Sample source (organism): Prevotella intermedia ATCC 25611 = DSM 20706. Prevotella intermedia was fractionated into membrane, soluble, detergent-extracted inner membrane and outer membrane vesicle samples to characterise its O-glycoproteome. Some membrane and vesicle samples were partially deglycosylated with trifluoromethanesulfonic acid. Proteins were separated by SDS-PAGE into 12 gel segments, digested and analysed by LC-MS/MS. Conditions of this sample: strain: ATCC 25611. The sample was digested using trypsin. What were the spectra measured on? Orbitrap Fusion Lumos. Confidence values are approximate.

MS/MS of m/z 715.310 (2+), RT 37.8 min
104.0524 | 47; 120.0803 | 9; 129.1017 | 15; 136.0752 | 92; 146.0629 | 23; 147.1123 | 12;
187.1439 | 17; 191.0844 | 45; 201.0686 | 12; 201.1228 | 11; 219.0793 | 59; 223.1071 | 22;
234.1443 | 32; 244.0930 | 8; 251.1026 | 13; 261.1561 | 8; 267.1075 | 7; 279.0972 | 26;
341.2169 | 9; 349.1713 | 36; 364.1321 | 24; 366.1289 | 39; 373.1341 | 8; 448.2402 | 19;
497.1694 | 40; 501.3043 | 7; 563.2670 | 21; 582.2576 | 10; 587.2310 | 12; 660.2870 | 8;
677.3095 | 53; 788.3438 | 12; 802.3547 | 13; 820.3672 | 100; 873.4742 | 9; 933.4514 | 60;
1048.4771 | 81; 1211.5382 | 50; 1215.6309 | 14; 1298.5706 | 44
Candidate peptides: {"MSYDIE(+14.02)NDVDSK": 0.90}
Chemical formula: C59H92N14O25S; Monoisotopic mass: 1428.6079 Da; Matched intensity: 86%; Measured neutral mass: 1428.605 Da; Residues whose order the peaks leave open: none
Annotation:
m/z 147.11: y1
m/z 234.14: y2
m/z 349.17: y3
m/z 448.24: y4
m/z 563.27: y5
m/z 677.31: y6
m/z 820.37: y7
m/z 933.45: y8
m/z 1048.48: y9
m/z 1211.54: y10
m/z 1298.57: y11
m/z 219.08: b2
m/z 497.17: b4
m/z 129.10: y1-H2O
m/z 660.29: y6-NH3
m/z 802.35: y7-H2O
m/z 201.07: b2-H2O
m/z 364.13: b3-H2O
m/z 191.08: a2
m/z 223.11: int(SY-CO)
m/z 251.10: int(SY)
m/z 279.10: int(YD)
m/z 366.13: int(SYD)
m/z 373.13: int(E(+14.02)ND)
m/z 104.05: imm M
m/z 136.08: imm Y